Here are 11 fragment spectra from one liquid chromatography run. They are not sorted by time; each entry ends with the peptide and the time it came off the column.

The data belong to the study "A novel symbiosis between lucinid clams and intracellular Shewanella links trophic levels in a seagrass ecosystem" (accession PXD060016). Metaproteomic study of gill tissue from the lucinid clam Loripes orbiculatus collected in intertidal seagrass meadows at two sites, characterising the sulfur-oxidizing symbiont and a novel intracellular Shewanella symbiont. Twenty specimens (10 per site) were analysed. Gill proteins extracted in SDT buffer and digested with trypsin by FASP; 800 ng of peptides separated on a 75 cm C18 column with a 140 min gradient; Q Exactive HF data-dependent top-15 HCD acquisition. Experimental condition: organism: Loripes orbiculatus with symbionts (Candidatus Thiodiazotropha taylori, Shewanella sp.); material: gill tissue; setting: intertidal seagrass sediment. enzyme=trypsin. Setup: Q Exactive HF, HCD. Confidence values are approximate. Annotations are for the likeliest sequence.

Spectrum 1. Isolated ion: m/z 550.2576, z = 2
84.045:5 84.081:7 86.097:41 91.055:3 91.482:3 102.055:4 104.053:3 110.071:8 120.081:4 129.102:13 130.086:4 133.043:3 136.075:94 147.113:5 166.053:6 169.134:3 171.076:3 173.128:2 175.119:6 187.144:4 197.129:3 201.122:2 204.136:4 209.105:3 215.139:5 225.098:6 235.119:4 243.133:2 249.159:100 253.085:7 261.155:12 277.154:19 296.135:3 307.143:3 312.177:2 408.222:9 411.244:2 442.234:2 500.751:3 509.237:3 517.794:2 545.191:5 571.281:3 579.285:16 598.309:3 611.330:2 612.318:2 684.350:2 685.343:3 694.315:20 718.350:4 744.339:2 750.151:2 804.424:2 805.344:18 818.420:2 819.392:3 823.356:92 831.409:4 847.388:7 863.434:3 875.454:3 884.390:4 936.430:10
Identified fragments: y1 +K 147.11, y2 +G 204.14, y3 +G 261.16, y4 +F 408.22, y6 +GN 579.29, y7 +D 694.32, y8 +E 823.36, y9 +I 936.43, b2 +YI 277.15, y1-H2O 129.10, y1-NH3 130.09, y8-H2O 805.34, a2 249.16, int IE-CO 215.14, int IE 243.13, imm E-H2O 84.05, imm K-NH3 84.08, imm L/I 86.10, imm E 102.06, imm F 120.08, imm Y 136.08
Sequences that fit:
* YIEDGNFGGK [confident]
Recorded at 52.0 min

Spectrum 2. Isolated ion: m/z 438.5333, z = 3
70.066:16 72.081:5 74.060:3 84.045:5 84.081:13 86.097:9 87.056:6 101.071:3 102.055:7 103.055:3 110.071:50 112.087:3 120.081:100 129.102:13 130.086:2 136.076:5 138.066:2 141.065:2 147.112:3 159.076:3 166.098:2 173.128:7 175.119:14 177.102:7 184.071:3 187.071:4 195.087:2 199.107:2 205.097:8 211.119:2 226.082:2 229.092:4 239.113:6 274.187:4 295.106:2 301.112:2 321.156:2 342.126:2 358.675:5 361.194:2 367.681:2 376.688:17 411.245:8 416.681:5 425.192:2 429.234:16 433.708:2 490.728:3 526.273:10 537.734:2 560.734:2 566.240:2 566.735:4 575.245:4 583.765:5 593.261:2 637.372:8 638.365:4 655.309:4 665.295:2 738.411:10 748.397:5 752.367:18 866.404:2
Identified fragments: y1 +R 175.12, y2 +V 274.19, y3 +H 411.25, y4 +D 526.27, y5 +E 655.31, y6 +P 752.37, y6(2+) 376.69, y7 +N 866.40, y7(2+) 433.71, y8(2+) +N 490.73, y10(2+) +GE 583.77, b2 +FG 205.10, y6-H2O(2+) 367.68, y7-NH3(2+) 425.19, y10-NH3(2+) 575.25, a2 177.10, int GE-CO 159.08, int GE 187.07, int NN 229.09, int GEN 301.11, int PED 342.13, imm P 70.07, imm V 72.08, imm E-H2O 84.05, imm N 87.06, imm E 102.06, imm H 110.07, imm R-NH3 112.09, imm F 120.08
Sequences that fit:
* FGENNPEDHVR [confident]
Recorded at 40.7 min

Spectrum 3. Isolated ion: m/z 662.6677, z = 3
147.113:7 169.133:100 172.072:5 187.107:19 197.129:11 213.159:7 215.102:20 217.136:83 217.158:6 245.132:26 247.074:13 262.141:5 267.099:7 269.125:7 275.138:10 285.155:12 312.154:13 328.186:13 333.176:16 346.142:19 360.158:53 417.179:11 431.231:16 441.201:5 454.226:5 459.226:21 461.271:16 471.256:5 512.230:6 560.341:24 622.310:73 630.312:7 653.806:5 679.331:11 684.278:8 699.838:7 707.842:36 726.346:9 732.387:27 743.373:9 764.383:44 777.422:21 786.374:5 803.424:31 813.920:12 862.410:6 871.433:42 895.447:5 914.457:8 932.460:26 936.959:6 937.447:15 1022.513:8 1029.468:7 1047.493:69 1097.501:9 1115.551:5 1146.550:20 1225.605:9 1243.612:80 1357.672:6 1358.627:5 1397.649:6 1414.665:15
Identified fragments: y1 +K 147.11, y2 +D 262.14, y3 +A 333.18, y4 +K 461.27, y5 +V 560.34, y7 +GD 732.39, y8 +A 803.42, y9 +E 932.46, y10 +D 1047.49, y12 +PV 1243.61, y12(2+) 622.31, y13(2+) +N 679.33, y14 +G 1414.67, y14(2+) 707.84, y15(2+) +L 764.38, y16(2+) +V 813.92, y17(2+) +D 871.43, y18(2+) +M 936.96, b2 +IM 245.13, b3 +D 360.16, b4 +V 459.23, b7 +LGN 743.37, y9-H2O 914.46, y12-H2O 1225.61, y14-NH3 1397.65, b7-NH3 726.35, a2 217.14, a4 431.23, int PV-CO 169.13, int GN 172.07, int DV-CO 187.11, int PV 197.13, int VL 213.16, int DV 215.10, int MD 247.07, int GNP 269.13, int LGN 285.16, int PVD 312.15, int DVL 328.19, int MDV 346.14, int PVDEA 512.23
Sequences that fit:
* IMDVLGNPVDEAGDVKADK [confident]
Recorded at 78.3 min

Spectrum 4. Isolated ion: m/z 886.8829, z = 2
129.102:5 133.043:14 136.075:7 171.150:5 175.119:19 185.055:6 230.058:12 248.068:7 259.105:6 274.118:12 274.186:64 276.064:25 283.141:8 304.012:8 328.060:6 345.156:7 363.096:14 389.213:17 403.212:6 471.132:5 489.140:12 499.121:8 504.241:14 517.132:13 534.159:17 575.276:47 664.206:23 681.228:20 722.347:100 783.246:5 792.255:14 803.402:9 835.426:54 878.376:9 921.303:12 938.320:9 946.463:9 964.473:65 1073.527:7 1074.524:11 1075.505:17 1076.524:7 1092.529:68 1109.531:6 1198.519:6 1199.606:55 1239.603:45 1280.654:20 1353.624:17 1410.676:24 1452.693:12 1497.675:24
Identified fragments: y1 +R 175.12, y2 +V 274.19, y3 +D 389.21, y4 +D 504.24, y5 +A 575.28, y6 +F 722.35, y7 +I 835.43, y8 +E 964.47, y9 +Q 1092.53, y10 +F 1239.60, y11 +N 1353.62, y12 +G 1410.68, y13 +S 1497.68, b2 +C[Carbamidomethyl]D 276.06, b3 +S 363.10, b5 +GN 534.16, b6 +F 681.23, b8 +QE 938.32, y8-H2O 946.46, y9-H2O 1074.52, y9-NH3 1075.51, b5-NH3 517.13, b6-NH3 664.21, b7-NH3 792.26, b8-NH3 921.30, a1 133.04, a2 248.07, precursor-NH3(2+) 878.38, int SGN 259.11
Sequences that fit:
* C[Carbamidomethyl]DSGNFQEIFADDVR [confident]
Recorded at 90.1 min

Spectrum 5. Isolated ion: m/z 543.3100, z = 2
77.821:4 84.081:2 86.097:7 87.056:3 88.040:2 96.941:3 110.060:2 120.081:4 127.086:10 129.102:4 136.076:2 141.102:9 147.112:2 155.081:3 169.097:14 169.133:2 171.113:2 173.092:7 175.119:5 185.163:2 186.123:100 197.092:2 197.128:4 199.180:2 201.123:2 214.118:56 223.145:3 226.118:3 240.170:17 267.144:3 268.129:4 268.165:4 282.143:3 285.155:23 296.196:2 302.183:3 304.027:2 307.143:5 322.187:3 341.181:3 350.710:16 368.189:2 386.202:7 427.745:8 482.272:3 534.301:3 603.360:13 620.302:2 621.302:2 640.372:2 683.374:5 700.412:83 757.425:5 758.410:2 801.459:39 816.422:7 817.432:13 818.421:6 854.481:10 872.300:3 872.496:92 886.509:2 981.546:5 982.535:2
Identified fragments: y1 +R 175.12, y2 +F 322.19, y5 +PAI 603.36, y5(2+) 302.18, y6 +P 700.41, y6(2+) 350.71, y7 +T 801.46, y8 +A 872.50, b2 +NV 214.12, b3 +A 285.16, b4 +T 386.20, y8-H2O 854.48, y8-H2O(2+) 427.75, b2-NH3 197.09, b3-H2O 267.14, b3-NH3 268.13, b4-H2O 368.19, a1 87.06, a2 186.12, precursor-H2O(2+) 534.30, int PA-CO 141.10, int AT-H2O 155.08, int PA 169.10, int VA 171.11, int AT 173.09, imm L/I 86.10, imm F 120.08
Sequences that fit:
* NVATPPAIFR [confident]
Recorded at 75.2 min

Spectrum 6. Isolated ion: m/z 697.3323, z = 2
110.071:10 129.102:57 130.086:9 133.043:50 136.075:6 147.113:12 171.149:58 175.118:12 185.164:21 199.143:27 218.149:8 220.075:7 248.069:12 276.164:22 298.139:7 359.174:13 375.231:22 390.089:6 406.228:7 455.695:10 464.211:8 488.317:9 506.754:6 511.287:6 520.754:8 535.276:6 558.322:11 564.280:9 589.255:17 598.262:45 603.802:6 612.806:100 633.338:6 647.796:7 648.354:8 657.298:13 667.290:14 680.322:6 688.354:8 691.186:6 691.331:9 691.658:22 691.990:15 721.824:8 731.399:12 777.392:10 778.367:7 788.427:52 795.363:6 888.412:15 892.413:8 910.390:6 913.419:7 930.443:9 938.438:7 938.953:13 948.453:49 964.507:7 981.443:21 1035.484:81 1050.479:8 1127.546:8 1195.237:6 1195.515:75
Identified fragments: y1 +R 175.12, y2 +T 276.16, y3 +V 375.23, y4 +I 488.32, y6 +NE 731.40, y7 +G 788.43, y8 +C[Carbamidomethyl] 948.45, y9 +S 1035.48, y10 +C[Carbamidomethyl] 1195.52, y10(2+) 598.26, y11(2+) +V 647.80, b2 +VV 199.14, b3 +C[Carbamidomethyl] 359.17, y8-H2O 930.44, y10-H2O(2+) 589.26, a2 171.15, int C[Carbamidomethyl]S-CO 220.08, int C[Carbamidomethyl]S 248.07, imm C(cam) 133.04
Sequences that fit:
* VVC[Carbamidomethyl]SC[Carbamidomethyl]GNEIVTR [confident]
Recorded at 48.4 min

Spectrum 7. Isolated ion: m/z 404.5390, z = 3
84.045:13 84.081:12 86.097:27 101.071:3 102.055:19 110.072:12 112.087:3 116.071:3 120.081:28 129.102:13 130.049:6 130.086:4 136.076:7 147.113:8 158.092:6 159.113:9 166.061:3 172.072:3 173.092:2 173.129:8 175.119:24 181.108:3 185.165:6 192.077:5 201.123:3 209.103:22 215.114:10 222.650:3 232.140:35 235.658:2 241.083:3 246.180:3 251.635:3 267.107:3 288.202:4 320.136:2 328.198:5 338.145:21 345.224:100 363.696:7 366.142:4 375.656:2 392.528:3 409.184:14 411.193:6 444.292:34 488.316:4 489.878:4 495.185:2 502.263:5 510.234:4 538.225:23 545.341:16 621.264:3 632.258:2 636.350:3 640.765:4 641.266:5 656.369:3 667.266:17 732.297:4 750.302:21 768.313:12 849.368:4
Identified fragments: y1 +R 175.12, y2 +G 232.14, y3 +I 345.22, y4 +V 444.29, y4(2+) 222.65, y5 +T 545.34, b2 +AH 209.10, b3 +E 338.15, b4 +A 409.18, b5 +E 538.23, b6 +E 667.27, b7 +T 768.31, y1-NH3 158.09, y2-NH3 215.11, y3-NH3 328.20, y6-H2O 656.37, b3-H2O 320.14, b7-H2O 750.30, b7-H2O(2+) 375.66, b8-H2O 849.37, a2 181.11, int TV-CO 173.13, int TV 201.12, int HE 267.11, imm E-H2O 84.05, imm L/I 86.10, imm E 102.06, imm H 110.07, imm R-NH3 112.09
Sequences that fit:
* AHEAEETVIGR [confident]
Recorded at 40.9 min

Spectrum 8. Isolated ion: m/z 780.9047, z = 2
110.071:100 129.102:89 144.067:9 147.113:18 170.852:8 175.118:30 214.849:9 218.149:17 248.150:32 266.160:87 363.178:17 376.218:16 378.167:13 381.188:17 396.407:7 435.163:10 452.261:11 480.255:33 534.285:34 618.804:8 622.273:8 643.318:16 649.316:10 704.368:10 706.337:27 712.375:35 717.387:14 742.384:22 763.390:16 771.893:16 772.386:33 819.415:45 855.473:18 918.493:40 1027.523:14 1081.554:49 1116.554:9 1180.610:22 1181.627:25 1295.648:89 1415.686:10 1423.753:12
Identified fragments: y1 +K 147.11, y2 +A 218.15, y4 +SA 376.22, y6 +AS 534.29, y7 +D 649.32, y8 +G 706.34, y9 +L 819.42, y10 +V 918.49, y11 +Y 1081.55, y12 +V 1180.61, y13 +D 1295.65, y14 +K 1423.75, y14(2+) 712.38, b2 +HK 266.16, b3 +D 381.19, b4 +V 480.26, b5 +Y 643.32, b6 +V 742.38, b7 +L 855.47, b9 +GD 1027.52, y1-H2O 129.10, b2-H2O 248.15, b3-H2O 363.18, a4 452.26, precursor-H2O(2+) 771.89, precursor-NH3(2+) 772.39, int DVY 378.17, imm H 110.07
Sequences that fit:
* HKDVYVLGDASSAAK [confident]
Recorded at 48.6 min

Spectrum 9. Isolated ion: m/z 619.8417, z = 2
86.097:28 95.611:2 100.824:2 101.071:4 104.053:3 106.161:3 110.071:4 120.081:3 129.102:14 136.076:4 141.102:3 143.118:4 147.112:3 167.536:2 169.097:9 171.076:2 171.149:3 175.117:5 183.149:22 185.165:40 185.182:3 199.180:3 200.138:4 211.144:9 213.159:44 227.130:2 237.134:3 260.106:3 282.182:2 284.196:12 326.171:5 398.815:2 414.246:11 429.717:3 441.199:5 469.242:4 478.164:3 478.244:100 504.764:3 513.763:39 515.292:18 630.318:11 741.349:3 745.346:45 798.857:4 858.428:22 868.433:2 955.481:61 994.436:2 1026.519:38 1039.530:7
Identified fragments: y1 +R 175.12, y4 +PAA 414.25, y5 +T 515.29, y6 +D 630.32, y7 +D 745.35, y8 +I 858.43, y8(2+) 429.72, y9 +P 955.48, y9(2+) 478.24, y10 +A 1026.52, y10(2+) 513.76, b2 +VI 213.16, b3 +A 284.20, y9-H2O(2+) 469.24, a2 185.17, int AP-CO 141.10, int AP 169.10, int PI-CO 183.15, int PI 211.14, int IAP 282.18, int PID 326.17, int PIDD 441.20, imm L/I 86.10
Sequences that fit:
* VIAPIDDTPAAR [confident]
Recorded at 64.2 min

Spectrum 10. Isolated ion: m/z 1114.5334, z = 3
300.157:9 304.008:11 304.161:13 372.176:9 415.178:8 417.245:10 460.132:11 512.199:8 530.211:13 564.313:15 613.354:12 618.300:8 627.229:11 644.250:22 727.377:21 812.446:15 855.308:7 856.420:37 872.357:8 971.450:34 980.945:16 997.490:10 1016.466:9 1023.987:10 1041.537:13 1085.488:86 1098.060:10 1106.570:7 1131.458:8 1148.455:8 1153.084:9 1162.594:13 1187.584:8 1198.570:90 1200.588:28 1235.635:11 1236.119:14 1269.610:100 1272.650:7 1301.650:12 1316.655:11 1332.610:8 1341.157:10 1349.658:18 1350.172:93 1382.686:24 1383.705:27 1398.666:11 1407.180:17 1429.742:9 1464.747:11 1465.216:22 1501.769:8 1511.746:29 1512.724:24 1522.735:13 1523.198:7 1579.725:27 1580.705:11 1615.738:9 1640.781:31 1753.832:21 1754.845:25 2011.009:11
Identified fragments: y2 +ER 304.16, y3 +I 417.25, y4 +F 564.31, y5 +Y 727.38, y6 +E 856.42, y7 +D 971.45, y8 +N 1085.49, y9 +L 1198.57, y10 +A 1269.61, y11 +I 1382.69, y12 +E 1511.75, y13 +E 1640.78, y20(2+) 1235.64, y22(2+) +PM 1349.66, b3 +LAD 300.16, b4 +D 415.18, b5 +D 530.21, b6 +N 644.25, b8 +PM 872.36, b10 +FE 1148.46, y19-H2O(2+) 1153.08, y22-NH3(2+) 1341.16, y25-H2O(2+) 1512.72, b5-H2O 512.20, b6-NH3 627.23, b8-NH3 855.31, int LEE 372.18, int DDDN 460.13
Sequences that fit:
* LADDDNPMFELAQKLEEIALNDEYFIER [confident]
Recorded at 130.0 min

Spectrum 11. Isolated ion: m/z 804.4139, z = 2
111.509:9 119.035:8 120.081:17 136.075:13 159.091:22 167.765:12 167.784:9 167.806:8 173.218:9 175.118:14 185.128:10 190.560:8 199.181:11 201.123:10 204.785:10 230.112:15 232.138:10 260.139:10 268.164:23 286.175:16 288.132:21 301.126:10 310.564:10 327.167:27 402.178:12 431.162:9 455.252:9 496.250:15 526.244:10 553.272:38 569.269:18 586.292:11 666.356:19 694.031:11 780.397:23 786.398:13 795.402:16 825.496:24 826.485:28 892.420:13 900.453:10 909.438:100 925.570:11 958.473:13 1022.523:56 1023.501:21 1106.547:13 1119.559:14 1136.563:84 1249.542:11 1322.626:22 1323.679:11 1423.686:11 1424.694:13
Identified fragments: y1 +R 175.12, y2 +G 232.14, y4 +TY 496.25, y5 +G 553.27, y6 +L 666.36, y7 +N 780.40, y8 +E 909.44, y9 +L 1022.52, y10 +N 1136.56, y12 +TW 1423.69, b2 +IA 185.13, b3 +T 286.18, b5 +WN 586.29, y8-NH3 892.42, b3-H2O 268.16, b5-NH3 569.27, precursor-H2O(2+) 795.40, int TW-CO 260.14, int TW 288.13, int WN 301.13, int TWN 402.18, imm Y 136.08, imm W 159.09, y12 iso1 1424.69
Sequences that fit:
* IATWNLENLGTYGR [confident]
Recorded at 93.1 min